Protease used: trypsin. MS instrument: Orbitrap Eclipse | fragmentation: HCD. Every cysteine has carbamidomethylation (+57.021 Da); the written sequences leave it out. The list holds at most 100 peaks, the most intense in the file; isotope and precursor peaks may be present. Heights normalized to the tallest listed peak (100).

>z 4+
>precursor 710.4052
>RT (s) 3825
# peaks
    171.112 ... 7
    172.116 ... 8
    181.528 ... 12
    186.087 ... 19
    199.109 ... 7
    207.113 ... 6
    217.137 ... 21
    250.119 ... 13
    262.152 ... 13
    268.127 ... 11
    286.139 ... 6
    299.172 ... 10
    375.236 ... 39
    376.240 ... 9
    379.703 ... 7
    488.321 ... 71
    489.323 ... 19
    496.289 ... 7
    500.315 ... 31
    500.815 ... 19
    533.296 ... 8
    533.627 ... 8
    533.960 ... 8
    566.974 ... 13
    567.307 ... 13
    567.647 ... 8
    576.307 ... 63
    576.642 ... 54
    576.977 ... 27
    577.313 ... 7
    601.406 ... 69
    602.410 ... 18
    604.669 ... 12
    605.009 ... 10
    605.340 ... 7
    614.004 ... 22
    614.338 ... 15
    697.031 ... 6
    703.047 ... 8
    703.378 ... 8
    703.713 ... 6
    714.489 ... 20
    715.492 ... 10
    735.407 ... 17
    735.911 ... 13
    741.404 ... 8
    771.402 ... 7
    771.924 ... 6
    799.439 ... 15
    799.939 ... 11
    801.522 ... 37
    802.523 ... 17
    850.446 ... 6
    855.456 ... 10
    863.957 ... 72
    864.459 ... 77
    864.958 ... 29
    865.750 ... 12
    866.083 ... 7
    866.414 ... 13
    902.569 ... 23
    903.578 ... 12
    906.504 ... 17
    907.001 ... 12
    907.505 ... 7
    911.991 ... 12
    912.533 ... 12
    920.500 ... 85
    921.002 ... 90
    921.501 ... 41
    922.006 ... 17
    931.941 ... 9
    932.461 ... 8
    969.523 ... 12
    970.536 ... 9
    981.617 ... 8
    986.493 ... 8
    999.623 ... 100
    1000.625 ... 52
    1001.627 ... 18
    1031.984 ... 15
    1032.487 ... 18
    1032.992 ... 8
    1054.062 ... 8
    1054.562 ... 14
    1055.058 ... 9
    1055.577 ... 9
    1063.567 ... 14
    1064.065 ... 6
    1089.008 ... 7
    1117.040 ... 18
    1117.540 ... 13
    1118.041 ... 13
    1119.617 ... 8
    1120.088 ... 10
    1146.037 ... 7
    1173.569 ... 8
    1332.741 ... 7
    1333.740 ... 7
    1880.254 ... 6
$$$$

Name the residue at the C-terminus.
Arginine, i.e. R.

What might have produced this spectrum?
GQLKQWLDLHLHQEIPTSLLILSR
Conf.: firm, 99%

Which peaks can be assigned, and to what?
* 171.11 = internal-PT-CO
* 186.09 = b2
* 199.11 = internal-PT
* 262.15 = y2
* 268.13 = internal-PTS-H2O
* 286.14 = internal-PTS
* 299.17 = b3
* 375.24 = y3
* 376.24 = y3 M+1
* 488.32 = y4
* 489.32 = y4 M+1
* 500.32 = y9++
* 500.82 = y9++ M+1
* 533.30 = b13+++
* 533.63 = b13+++ M+1
* 533.96 = b13+++ M+2
* 576.31 = b14+++
* 576.64 = b14+++ M+1
* 576.98 = b14+++ M+2
* 577.31 = b14+++ M+3
* 601.41 = y5
* 602.41 = y5 M+1
* 614.00 = b15+++
* 614.34 = b15+++ M+1
* 714.49 = y6
* 715.49 = y6 M+1
* 735.41 = b12++
* 735.91 = b12++ M+1
* 741.40 = b6
* 799.44 = b13++
* 799.94 = b13++ M+1
* 801.52 = y7
* 802.52 = y7 M+1
* 863.96 = b14++
* 864.46 = b14++ M+1
* 864.96 = b14++ M+2
* 902.57 = y8
* 903.58 = y8 M+1
* 911.99 = b15-NH3++
* 920.50 = b15++
* 921.00 = b15++ M+1
* 921.50 = b15++ M+2
* 922.01 = b15++ M+3
* 969.52 = b8
* 981.62 = y9-H2O
* 999.62 = y9
* 1000.63 = y9 M+1
* 1001.63 = y9 M+2
* 1054.06 = b18-H2O++
* 1054.56 = b18-NH3++
* 1055.06 = b18-NH3++ M+1
* 1119.62 = b19++
* 1332.74 = b11
* 1333.74 = b11 M+1

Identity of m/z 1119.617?
mz=1119.617; ion=b19++; description=the first 19 residues (GQLKQWLDLHLHQEIPTSL), charge 2+

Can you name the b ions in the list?
b2, b3, b6, b8, b11, b12, b13, b14, b15 and b19.

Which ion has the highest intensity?
m/z 999.623 is due to y9, that is, the last 9 residues (PTSLLILSR), charge 1+.

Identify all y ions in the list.
y2, y3, y4, y5, y6, y7, y8 and y9.